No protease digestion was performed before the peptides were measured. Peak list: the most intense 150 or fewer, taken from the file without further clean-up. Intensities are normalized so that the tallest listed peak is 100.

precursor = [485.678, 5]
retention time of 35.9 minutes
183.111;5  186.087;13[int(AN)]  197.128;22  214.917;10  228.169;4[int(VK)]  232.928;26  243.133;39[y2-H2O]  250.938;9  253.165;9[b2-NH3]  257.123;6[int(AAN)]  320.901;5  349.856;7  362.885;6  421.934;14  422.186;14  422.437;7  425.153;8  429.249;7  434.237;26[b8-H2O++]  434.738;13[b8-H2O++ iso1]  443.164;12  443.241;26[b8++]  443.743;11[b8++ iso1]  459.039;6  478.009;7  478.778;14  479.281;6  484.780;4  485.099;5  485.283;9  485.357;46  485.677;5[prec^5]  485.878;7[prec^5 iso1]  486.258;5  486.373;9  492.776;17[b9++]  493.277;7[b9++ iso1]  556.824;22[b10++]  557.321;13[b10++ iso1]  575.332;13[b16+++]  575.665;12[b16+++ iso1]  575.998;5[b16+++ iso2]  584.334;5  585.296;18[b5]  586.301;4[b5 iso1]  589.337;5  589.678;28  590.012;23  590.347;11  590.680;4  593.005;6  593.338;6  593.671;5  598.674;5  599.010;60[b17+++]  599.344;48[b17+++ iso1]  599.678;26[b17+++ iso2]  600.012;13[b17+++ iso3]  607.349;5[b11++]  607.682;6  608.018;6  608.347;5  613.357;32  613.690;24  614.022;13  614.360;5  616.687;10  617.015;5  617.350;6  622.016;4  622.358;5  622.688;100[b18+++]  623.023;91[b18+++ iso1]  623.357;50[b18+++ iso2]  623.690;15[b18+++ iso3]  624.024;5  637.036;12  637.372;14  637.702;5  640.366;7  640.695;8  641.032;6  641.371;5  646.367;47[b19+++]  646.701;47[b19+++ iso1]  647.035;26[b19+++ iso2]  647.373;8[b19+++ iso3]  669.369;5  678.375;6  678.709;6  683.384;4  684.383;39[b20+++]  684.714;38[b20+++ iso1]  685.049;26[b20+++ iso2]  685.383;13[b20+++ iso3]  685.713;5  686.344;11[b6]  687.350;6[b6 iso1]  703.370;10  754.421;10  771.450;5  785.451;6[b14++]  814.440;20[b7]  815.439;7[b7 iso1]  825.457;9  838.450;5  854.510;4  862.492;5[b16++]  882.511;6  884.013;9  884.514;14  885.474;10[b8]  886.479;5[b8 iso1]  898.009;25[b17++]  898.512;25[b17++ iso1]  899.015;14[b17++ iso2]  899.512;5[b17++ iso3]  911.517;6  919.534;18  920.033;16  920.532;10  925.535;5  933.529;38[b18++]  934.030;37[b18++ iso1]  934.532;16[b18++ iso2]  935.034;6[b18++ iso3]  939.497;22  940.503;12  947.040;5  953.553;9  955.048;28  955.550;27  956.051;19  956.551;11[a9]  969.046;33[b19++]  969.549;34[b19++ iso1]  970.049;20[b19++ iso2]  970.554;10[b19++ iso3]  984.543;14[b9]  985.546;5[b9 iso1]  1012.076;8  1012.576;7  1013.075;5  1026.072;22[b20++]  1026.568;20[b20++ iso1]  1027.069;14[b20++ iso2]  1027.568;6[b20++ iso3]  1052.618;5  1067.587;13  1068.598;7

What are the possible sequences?
LREGETKAVKTVRTPGAAANLEL
How sure: 99%
Also possible: none